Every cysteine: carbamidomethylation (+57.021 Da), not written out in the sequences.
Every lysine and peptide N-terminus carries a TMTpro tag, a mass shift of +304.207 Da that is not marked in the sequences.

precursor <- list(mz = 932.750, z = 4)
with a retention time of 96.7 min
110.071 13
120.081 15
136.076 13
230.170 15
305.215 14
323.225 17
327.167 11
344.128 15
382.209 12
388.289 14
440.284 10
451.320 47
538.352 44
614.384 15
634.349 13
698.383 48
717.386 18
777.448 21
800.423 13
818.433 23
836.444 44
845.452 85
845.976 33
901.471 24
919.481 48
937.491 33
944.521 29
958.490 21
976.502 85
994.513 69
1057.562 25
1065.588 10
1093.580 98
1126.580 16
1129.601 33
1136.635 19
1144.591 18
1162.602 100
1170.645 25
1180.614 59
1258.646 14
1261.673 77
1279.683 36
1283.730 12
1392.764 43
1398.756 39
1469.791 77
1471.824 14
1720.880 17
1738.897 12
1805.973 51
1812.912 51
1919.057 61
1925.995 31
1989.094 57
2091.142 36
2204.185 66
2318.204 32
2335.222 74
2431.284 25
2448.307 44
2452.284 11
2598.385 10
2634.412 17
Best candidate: QNSTTTGVSVIMNTALDKEGQVFCSK (confidence 99%)
Modifications: only the fixed ones
Calculated monoisotopic mass: 3726.9742 Da
Matched intensity: 62%
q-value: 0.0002
Residues whose order the peaks leave open: Q1-S3, M12-N13, G20-Q21
Peak annotations:
F immonium	120.081
whole tag	305.215
y1	451.320
y2	538.352
b3	634.349
y3	698.383
b4-H2O	717.386
b5-H2O	818.433
b5	836.444
y4	845.452
y9++	845.976
b6-H2O	919.481
b6	937.491
y5	944.521
b7-H2O	976.502
b7	994.513
a8	1065.588
b8	1093.580
y7	1129.601
b9-H2O	1162.602
b9	1180.614
y8	1258.646
b10-H2O	1261.673
b10	1279.683
b11	1392.764
b14-H2O	1720.880
b14	1738.897
y10	1805.973
y11	1919.057
y13	2091.142
y15-H2O	2318.204
y16-H2O	2431.284

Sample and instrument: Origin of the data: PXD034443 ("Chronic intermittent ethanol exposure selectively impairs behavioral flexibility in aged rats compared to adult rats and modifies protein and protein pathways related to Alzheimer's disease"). Source organism: Rattus norvegicus. Sample details: material: hippocampus; time: young adult (8 weeks old at start); tmt mix: ethanol gavage and water gavage rats; fraction: 9. Digested with trypsin. MS used: Q Exactive HF.